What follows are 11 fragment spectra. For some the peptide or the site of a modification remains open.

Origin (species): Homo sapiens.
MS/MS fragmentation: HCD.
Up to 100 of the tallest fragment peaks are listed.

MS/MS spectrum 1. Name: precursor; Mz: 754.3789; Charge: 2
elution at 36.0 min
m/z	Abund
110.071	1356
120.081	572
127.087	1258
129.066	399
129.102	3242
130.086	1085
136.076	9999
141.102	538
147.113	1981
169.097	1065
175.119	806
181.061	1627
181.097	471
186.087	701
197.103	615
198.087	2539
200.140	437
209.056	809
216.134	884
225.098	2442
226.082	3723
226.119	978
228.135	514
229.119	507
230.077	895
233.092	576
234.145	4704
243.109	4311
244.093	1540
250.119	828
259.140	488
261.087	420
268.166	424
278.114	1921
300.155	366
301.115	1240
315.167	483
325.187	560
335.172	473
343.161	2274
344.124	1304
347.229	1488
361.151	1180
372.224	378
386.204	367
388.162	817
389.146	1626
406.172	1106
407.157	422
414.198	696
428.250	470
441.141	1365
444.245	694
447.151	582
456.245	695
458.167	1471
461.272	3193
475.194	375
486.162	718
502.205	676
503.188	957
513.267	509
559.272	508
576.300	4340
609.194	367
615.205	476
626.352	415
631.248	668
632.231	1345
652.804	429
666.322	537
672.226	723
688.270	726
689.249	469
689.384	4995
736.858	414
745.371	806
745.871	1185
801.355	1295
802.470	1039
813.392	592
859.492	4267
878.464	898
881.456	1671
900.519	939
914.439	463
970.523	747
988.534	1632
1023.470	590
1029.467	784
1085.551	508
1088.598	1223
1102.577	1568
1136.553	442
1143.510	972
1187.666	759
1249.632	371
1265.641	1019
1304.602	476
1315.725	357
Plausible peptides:
1. QNYNEGIIDNLSK	almost certain
Assignments:
129.102: y1-H2O
130.086: y1-NH3
136.076: imm. Y
147.113: y1
200.140: int. NL-CO
216.134: y2-H2O
225.098: b2-H2O
226.082: b2-NH3
228.135: int. NL
229.119: int. ID
230.077: int. DN
234.145: y2
243.109: b2
244.093: int. NE
250.119: int. NY-CO
278.114: int. NY
300.155: int. EGI
301.115: int. NEG
315.167: int. NLS
343.161: int. IDN
347.229: y3
388.162: b3-H2O
389.146: b3-NH3
406.172: b3
407.157: int. YNE
414.198: int. NEGI
444.245: y4-NH3
456.245: int. IIDN
461.272: y4
502.205: b4-H2O
503.188: b4-NH3
559.272: y5-NH3
576.300: y5
631.248: b5-H2O
632.231: b5-NH3
688.270: b6-H2O
689.249: b6-NH3
689.384: y6
745.371: p-H2O++
745.871: p-H2O++ iso1
801.355: b7-H2O
802.470: y7
859.492: y8
914.439: b8-H2O
970.523: y9-H2O
988.534: y9
1029.467: b9-H2O
1085.551: y10-NH3
1102.577: y10
1143.510: b10-H2O
1265.641: y11

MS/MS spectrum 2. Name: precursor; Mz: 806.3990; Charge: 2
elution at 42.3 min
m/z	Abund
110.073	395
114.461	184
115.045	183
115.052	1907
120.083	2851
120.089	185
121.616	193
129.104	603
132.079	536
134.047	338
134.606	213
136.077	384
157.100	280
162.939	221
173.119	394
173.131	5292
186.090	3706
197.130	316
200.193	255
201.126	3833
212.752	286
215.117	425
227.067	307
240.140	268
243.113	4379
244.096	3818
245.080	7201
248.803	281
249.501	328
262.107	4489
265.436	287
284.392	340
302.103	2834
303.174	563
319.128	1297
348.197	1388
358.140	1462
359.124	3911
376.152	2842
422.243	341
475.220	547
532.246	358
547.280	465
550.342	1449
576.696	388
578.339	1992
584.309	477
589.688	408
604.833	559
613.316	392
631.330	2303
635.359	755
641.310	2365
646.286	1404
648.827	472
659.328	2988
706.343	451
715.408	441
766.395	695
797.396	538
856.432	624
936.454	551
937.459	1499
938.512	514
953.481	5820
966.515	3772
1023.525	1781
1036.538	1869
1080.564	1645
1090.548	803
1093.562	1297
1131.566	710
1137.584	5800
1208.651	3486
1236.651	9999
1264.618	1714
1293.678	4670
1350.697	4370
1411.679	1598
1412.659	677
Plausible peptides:
1. SLFSSHPPLGGGVGGQD	almost certain
Assignments:
110.073: imm. H
115.052: int. GG
120.083: imm. F
129.104: int. GV-CO
134.047: y1
157.100: int. GV
173.131: a2
186.090: int. GQ
201.126: b2
243.113: int. GGQ
244.096: y2-H2O
245.080: y2-NH3
262.107: y2
302.103: y3-NH3
319.128: y3
348.197: b3
358.140: y4-H2O
359.124: y4-NH3
376.152: y4
422.243: int. PPLGG
475.220: y5
532.246: y6
631.330: a6
641.310: b6-H2O
646.286: y8
659.328: b6
706.343: y15++
797.396: p-H2O++
856.432: y10
936.454: y11-NH3
953.481: y11
966.515: b9
1080.564: b11
1090.548: y12
1137.584: b12
1208.651: a13
1236.651: b13
1264.618: y14
1293.678: b14
1350.697: b15
1411.679: y15

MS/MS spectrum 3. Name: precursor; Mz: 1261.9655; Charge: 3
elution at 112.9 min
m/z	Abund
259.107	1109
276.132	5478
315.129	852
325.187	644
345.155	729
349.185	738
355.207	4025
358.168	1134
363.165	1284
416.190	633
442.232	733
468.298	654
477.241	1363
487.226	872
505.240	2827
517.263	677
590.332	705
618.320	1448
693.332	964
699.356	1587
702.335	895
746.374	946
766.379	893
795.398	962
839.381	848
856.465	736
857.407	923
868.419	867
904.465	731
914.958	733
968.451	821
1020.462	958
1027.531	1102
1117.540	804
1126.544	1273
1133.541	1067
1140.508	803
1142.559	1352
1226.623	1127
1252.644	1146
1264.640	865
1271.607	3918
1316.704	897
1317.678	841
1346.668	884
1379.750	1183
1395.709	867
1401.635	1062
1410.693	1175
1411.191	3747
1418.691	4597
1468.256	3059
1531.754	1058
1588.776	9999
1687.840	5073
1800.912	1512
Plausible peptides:
1. LRFQSSAVMALQEASEAYLVGLFEDTNLC[+57.0215]AIHAK picked at isotope +1	highly likely
Assignments:
276.132: int. FQ
345.155: int. LC[+57.0215]A
355.207: y3
363.165: int. FQS
442.232: int. ALQE
468.298: y4
699.356: y6
766.379: y13++
1027.531: y9
1117.540: y20-NH3++
1142.559: y10
1271.607: y11
1346.668: y24++
1401.635: y12-NH3
1531.754: y13
1588.776: y14
1687.840: y15
1800.912: y16

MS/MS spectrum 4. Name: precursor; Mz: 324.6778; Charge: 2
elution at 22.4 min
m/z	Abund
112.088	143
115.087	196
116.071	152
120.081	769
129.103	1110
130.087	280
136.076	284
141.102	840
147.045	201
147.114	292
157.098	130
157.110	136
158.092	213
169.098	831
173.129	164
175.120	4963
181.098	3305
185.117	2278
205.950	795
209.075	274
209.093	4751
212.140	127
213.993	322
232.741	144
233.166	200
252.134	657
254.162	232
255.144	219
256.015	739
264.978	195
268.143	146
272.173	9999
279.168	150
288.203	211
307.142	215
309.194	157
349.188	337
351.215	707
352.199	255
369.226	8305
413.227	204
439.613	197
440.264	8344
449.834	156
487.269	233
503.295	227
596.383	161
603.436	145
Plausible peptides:
1. [-17.0265]-QPAPPR	highly likely
Assignments:
112.088: imm. R-NH3
141.102: int. PA-CO
157.110: y1-H2O
158.092: y1-NH3
169.098: int. PA
175.120: y1
181.098: a2
209.093: b2
252.134: a3
254.162: y2-H2O
255.144: y2-NH3
272.173: y2
351.215: y3-H2O
352.199: y3-NH3
369.226: y3
440.264: y4

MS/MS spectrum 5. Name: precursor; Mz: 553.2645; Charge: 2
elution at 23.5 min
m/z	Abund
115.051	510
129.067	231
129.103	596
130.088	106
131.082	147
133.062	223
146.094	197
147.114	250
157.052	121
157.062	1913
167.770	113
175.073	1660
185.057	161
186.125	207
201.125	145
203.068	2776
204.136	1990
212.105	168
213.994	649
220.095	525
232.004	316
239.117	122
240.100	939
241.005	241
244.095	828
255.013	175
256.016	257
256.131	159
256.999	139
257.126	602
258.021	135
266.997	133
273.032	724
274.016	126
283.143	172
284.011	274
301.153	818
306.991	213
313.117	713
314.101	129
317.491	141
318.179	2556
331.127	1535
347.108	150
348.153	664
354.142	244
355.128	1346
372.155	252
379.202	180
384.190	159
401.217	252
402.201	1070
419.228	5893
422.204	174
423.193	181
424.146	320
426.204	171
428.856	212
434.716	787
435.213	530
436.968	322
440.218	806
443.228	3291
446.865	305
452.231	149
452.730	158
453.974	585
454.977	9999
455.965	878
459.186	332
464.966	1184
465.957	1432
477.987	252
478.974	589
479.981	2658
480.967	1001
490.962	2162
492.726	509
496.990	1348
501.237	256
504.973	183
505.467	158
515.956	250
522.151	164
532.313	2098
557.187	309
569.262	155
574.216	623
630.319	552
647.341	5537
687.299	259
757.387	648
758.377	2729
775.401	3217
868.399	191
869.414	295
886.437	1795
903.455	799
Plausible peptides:
1. SDQQDITNGK	almost certain
Assignments:
129.103: y1-H2O
130.088: y1-NH3
147.114: y1
175.073: a2
185.057: b2-H2O
186.125: y2-H2O
203.068: b2
204.136: y2
244.095: int. DQ
257.126: int. QQ
301.153: y3-NH3
313.117: b3-H2O
314.101: b3-NH3
318.179: y3
331.127: b3
372.155: int. DQQ
379.202: y7-H2O++
401.217: y4-H2O
402.201: y4-NH3
419.228: y4
443.228: y8-H2O++
452.231: y8++
452.730: y8++ iso1
459.186: b4
501.237: y9-NH3++
532.313: y5
557.187: b5-NH3
574.216: b5
630.319: y6-NH3
647.341: y6
687.299: b6
757.387: y7-H2O
758.377: y7-NH3
775.401: y7
886.437: y8-NH3
903.455: y8

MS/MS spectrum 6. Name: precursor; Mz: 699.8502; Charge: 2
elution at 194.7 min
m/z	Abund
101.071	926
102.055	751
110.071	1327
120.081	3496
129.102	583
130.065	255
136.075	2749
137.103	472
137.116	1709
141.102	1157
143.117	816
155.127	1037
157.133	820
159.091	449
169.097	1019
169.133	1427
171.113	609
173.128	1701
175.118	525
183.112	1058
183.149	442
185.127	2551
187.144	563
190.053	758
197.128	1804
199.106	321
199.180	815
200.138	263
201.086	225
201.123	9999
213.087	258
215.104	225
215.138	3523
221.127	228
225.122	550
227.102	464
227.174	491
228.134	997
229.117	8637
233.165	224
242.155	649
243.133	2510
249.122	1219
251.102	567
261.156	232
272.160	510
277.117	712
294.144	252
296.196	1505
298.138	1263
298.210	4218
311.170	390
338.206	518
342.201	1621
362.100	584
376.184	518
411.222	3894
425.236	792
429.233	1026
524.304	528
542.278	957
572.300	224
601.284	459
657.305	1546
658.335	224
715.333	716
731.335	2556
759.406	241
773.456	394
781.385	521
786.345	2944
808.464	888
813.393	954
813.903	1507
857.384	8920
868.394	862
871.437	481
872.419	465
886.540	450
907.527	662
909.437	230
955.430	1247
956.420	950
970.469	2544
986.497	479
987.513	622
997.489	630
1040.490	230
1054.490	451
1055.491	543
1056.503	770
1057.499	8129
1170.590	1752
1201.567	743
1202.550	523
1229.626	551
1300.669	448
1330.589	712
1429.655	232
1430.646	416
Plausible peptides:
1. NN[+0.9840]LSLAVNFSYR	less likely
Assignments:
120.081: imm. F
136.075: imm. Y
175.118: y1

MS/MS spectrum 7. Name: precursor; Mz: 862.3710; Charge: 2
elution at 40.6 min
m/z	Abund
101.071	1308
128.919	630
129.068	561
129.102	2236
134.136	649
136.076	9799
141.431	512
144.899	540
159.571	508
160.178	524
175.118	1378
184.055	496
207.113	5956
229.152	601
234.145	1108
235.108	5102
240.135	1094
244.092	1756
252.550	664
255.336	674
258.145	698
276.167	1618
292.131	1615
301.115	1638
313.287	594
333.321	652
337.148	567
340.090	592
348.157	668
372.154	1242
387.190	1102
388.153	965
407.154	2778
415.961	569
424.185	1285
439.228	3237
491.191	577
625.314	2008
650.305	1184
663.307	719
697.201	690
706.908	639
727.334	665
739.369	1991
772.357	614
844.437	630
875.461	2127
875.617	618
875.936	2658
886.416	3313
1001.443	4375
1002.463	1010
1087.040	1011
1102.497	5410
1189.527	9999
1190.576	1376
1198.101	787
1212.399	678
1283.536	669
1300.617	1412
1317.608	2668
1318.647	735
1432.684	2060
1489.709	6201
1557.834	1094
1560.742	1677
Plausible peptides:
1. YAGDQSTDFNWYTR	almost certain
Assignments:
101.071: imm. Q
136.076: imm. Y
175.118: y1
207.113: a2
235.108: b2
244.092: int. DQ
276.167: y2
292.131: b3
301.115: int. GDQ
372.154: int. AGDQ
407.154: b4
439.228: y3
625.314: y4
886.416: y6
1001.443: y7
1102.497: y8
1189.527: y9
1317.608: y10

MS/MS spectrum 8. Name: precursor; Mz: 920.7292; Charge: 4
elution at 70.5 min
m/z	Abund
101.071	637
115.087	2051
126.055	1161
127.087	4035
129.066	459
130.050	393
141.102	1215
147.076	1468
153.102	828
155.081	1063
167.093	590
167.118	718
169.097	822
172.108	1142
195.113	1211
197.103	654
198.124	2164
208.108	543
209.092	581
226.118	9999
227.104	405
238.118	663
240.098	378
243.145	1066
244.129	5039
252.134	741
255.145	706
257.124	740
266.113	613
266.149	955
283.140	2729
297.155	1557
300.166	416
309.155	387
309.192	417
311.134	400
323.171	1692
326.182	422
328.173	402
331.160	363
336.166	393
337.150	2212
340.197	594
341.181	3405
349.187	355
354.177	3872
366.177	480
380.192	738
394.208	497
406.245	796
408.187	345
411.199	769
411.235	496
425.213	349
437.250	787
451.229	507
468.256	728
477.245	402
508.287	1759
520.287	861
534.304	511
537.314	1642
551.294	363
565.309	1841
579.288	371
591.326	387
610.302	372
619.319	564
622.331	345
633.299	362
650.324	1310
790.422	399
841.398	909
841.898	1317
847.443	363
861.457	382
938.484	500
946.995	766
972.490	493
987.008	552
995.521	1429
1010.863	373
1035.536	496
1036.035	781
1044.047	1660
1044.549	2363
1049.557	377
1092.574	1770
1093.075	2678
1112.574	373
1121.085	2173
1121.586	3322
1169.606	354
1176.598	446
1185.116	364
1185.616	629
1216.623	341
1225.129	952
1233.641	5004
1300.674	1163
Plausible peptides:
1. NPQQPQAPPAGKPQGPPPPPQGGRPPRPAQGQQPPQ	highly likely
Assignments:
101.071: imm. Q
129.066: y1-H2O
130.050: y1-NH3
147.076: y1
226.118: y2-H2O
227.104: y2-NH3
244.129: y2
252.134: int. GPP
257.124: int. AQG
266.149: int. APP
283.140: int. PQG
297.155: int. PQA
323.171: y3-H2O
341.181: y3
349.187: int. GPPP
354.177: int. PQQ
380.192: int. PQGP
394.208: int. PQAP
411.199: int. GQQP
411.235: int. GKPQ
425.213: int. QPQA
451.229: y4-H2O
477.245: int. PQGPP
579.288: int. PQQPQ
650.324: int. PQQPQA
938.484: y18-NH3++
946.995: y18++
987.008: y19-NH3++
995.521: y19++
1035.536: y20-NH3++
1036.035: y20-NH3++ iso1
1044.047: y20++
1044.549: y20++ iso1
1092.574: y21++
1093.075: y21++ iso1
1112.574: b23++
1121.085: y22++
1121.586: y22++ iso1
1176.598: y23-NH3++
1185.116: y23++
1185.616: y23++ iso1
1225.129: y24-NH3++
1233.641: y24++
1300.674: y12

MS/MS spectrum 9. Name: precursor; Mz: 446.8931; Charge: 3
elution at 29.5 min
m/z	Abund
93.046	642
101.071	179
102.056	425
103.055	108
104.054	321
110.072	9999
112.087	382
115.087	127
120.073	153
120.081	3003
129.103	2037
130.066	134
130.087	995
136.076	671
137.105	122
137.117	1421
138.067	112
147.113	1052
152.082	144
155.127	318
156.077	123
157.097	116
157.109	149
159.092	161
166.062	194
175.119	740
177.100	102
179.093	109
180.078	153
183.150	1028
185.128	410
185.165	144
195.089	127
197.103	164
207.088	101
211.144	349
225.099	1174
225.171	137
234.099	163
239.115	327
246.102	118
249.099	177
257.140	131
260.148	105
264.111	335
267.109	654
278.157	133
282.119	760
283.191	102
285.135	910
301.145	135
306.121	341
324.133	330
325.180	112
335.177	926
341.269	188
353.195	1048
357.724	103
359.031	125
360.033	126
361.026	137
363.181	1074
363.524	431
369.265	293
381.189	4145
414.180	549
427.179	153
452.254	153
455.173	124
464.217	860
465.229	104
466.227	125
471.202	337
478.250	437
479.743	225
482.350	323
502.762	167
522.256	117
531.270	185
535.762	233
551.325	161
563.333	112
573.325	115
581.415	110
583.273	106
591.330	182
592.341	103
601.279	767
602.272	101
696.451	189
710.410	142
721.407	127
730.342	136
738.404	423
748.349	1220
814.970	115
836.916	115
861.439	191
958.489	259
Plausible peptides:
1. HSGVPIFHEGMK	almost certain
Assignments:
102.056: imm. E
104.054: imm. M
110.072: imm. H
120.081: imm. F
129.103: y1-H2O
130.087: y1-NH3
147.113: y1
157.097: int. GV
183.150: int. PI-CO
197.103: a2
207.088: b2-H2O
211.144: int. PI
225.099: b2
239.115: int. HE-CO
249.099: int. HE-H2O
257.140: int. FH-CO
264.111: b3-H2O
267.109: int. HE
278.157: y2
282.119: b3
285.135: int. FH
301.145: y5++
306.121: int. HEG-H2O
324.133: int. HEG
335.177: y3
353.195: a4
363.181: b4-H2O
381.189: b4
414.180: int. FHE
455.173: int. HEGM
464.217: y4
471.202: int. FHEG
478.250: b5
479.743: y8++
502.762: b9++
522.256: b10-H2O++
531.270: b10++
563.333: a6
573.325: b6-H2O
583.273: y5-H2O
591.330: b6
601.279: y5
730.342: y6-H2O
738.404: b7
748.349: y6
861.439: y7
958.489: y8

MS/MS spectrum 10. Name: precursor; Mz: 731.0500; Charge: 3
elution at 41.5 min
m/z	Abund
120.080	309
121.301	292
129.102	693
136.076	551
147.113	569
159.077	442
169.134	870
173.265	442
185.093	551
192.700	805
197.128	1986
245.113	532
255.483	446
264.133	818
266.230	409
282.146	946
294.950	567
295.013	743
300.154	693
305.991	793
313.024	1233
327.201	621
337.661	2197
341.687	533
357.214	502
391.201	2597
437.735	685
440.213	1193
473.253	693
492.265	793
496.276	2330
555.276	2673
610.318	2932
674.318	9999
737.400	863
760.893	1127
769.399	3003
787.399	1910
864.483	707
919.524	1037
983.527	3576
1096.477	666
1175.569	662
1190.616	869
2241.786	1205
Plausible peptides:
1. SAPTTPVPPTTASPVIPGEPM[+15.9949]K	highly likely
Assignments:
129.102: y1-H2O
147.113: y1
159.077: b2
169.134: int. PV-CO
185.093: int. SP
197.128: int. PV
282.146: int. PTT-H2O
300.154: int. PTT
327.201: y3-CH4SO
337.661: y6++
391.201: y3
440.213: b5-H2O
492.265: y9++
496.276: int. PTTPV
555.276: b6
610.318: y6-CH4SO
674.318: y6
737.400: y15-CH4SO++
760.893: y15-NH3++
769.399: y15++
787.399: y7
919.524: y9-CH4SO
983.527: y9
1190.616: b13-H2O

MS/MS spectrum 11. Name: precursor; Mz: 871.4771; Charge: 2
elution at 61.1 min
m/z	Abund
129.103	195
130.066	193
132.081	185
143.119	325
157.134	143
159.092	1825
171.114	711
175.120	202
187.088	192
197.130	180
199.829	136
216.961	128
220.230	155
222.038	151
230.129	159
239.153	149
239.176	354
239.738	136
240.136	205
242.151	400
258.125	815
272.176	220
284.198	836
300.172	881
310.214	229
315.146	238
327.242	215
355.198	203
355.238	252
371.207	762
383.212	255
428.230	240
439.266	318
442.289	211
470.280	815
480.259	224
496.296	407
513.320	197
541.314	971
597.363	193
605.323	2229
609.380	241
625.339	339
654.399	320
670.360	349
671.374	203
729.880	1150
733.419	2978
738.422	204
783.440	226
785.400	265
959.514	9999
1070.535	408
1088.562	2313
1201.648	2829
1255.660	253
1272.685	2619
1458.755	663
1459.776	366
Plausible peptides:
1. GLLWALEPEKPFWR	almost certain
Assignments:
143.119: a2
159.092: imm. W
171.114: b2
175.120: y1
230.129: int. WA-CO
258.125: int. WA
272.176: int. LW-CO
284.198: b3
300.172: int. LW
355.198: int. PEK
371.207: int. LWA
470.280: b4
480.259: y7++
513.320: a5
541.314: b5
605.323: y4
654.399: b6
729.880: y11++
733.419: y5
783.440: b7
785.400: int. PEKPFW
959.514: y7
1070.535: y8-H2O
1088.562: y8
1201.648: y9
1255.660: y10-NH3
1272.685: y10
1458.755: y11